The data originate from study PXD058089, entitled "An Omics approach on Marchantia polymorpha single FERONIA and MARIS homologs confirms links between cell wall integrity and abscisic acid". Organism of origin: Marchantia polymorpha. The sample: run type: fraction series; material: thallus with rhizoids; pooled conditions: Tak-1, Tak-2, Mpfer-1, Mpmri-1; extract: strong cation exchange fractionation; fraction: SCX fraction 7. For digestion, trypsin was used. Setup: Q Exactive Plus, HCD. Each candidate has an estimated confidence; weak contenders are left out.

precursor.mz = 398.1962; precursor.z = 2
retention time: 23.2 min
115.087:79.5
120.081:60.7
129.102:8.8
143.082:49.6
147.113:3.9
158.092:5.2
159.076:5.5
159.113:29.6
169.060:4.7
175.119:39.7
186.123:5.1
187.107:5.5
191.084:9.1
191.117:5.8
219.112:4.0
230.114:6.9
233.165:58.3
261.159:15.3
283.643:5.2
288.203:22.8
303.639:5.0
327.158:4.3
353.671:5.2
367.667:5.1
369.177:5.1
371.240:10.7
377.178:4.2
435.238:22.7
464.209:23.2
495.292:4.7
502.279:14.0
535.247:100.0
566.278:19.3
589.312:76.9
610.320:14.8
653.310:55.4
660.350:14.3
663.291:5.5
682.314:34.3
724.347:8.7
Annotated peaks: y1 +R 175.12; y2 +L 288.20; y3 +M[Oxidation] 435.24; y4 +M 566.28; y4 2+ 283.64; y5 +S 653.31; y5 2+ 327.16; y6 +A 724.35; b2 +AA 143.08; b3 +S 230.11; y1-NH3 158.09; y3-CH4SO 371.24; y4-CH4SO 502.28; y5-CH4SO 589.31; y6-CH4SO 660.35; y6-H2O 2+ 353.67; a2 115.09
Proposed peptide: AASMM[Oxidation]LR
Assignment confidence: confident
Also possible: none
Calculated mass: 794.3779 Da; Protein: oligopeptidase A (AXG93_4079s1310, A0A176VT97); Position in protein: 676-682; Neutral mass: 794.378 Da; Stretches of unproven order: none